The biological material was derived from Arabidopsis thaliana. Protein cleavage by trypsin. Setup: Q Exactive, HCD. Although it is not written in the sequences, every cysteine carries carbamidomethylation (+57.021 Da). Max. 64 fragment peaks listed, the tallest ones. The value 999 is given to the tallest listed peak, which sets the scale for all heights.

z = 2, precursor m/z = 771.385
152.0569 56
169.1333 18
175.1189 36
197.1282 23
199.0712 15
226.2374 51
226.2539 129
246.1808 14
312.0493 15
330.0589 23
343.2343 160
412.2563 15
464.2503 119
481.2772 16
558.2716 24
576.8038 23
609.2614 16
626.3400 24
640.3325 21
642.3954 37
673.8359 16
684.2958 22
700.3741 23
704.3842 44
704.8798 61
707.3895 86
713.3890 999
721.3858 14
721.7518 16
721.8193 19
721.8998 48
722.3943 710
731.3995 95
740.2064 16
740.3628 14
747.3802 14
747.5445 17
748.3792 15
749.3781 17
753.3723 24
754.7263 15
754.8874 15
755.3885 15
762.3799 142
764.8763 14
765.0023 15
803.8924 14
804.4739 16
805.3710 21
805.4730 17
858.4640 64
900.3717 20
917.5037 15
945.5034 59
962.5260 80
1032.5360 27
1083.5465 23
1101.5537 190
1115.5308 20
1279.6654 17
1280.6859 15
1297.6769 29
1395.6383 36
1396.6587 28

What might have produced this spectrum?
RGLTTISESSS[Phospho]PVK (very strong, 98%)

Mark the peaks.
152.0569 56 ?
169.1333 18 int. PV-CO
175.1189 36 ?
197.1282 23 int. PV
199.0712 15 ?
226.2374 51 ?
226.2539 129 ?
246.1808 14 y2+
312.0493 15 ?
330.0589 23 ?
343.2343 160 y3+
412.2563 15 y4-H3PO4+
464.2503 119 b9-H2O++
481.2772 16 ?
558.2716 24 ?
576.8038 23 ?
609.2614 16 ?
626.3400 24 ?
640.3325 21 ?
642.3954 37 b6+
673.8359 16 ?
684.2958 22 y6+
700.3741 23 ?
704.3842 44 ?
704.8798 61 ?
707.3895 86 ?
713.3890 999 ?
721.3858 14 ?
721.7518 16 ?
721.8193 19 ?
721.8998 48 ?
722.3943 710 precursor-H3PO4++
731.3995 95 ?
740.2064 16 ?
740.3628 14 ?
747.3802 14 ?
747.5445 17 ?
748.3792 15 ?
749.3781 17 ?
753.3723 24 ?
754.7263 15 ?
754.8874 15 ?
755.3885 15 ?
762.3799 142 precursor-H2O++
764.8763 14 ?
765.0023 15 ?
803.8924 14 ?
804.4739 16 ?
805.3710 21 ?
805.4730 17 ?
858.4640 64 b8+
900.3717 20 y8+
917.5037 15 a9+
945.5034 59 b9+
962.5260 80 ?
1032.5360 27 b10+
1083.5465 23 ?
1101.5537 190 b11-H3PO4+
1115.5308 20 ?
1279.6654 17 ?
1280.6859 15 ?
1297.6769 29 b13-H3PO4+
1395.6383 36 b13+
1396.6587 28 ?

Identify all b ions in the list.
b6, b8, b9, b10 and b13.

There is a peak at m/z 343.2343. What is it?
m/z: 343.2343 | Ion: y3+ | Description: the last 3 residues (PVK), charge 1+

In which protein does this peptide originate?
Mechanosensitive ion channel protein 5 (MSL5, Q9LH74), residues 133 to 146 (other genes whose proteins hold it: 1).

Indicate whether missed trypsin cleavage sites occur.
After R1; 1 in total.